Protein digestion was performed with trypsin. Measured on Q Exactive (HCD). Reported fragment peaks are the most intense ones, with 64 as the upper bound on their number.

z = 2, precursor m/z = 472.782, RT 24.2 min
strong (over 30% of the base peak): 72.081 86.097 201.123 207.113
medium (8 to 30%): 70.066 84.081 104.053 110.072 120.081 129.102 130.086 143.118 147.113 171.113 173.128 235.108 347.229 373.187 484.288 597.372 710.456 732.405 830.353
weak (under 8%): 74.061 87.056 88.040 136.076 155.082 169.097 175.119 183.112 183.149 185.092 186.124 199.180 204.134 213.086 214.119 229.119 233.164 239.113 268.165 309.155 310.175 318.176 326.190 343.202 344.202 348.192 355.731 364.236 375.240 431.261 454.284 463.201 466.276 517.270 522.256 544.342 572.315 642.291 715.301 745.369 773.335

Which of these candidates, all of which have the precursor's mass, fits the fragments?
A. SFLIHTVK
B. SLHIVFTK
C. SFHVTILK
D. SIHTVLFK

Pick A, SFLIHTVK. Counting the matched b and y ions gives 8 for A, 2 for B, 4 for C and 3 for D.

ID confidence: 99%
Assignments:
V immonium	72.081
T immonium	74.061
K-NH3 immonium	84.081
L/I immonium	86.097
H immonium	110.072
F immonium	120.081
y1-H2O	129.102
y1-NH3	130.086
y1	147.113
internal TV-CO	173.128
internal TV-H2O	183.112
internal TV	201.123
a2	207.113
b2	235.108
internal HT	239.113
y3	347.229
b3	348.192
y6++	355.731
internal LIH	364.236
y4-H2O	466.276
y4	484.288
y5	597.372
y6	710.456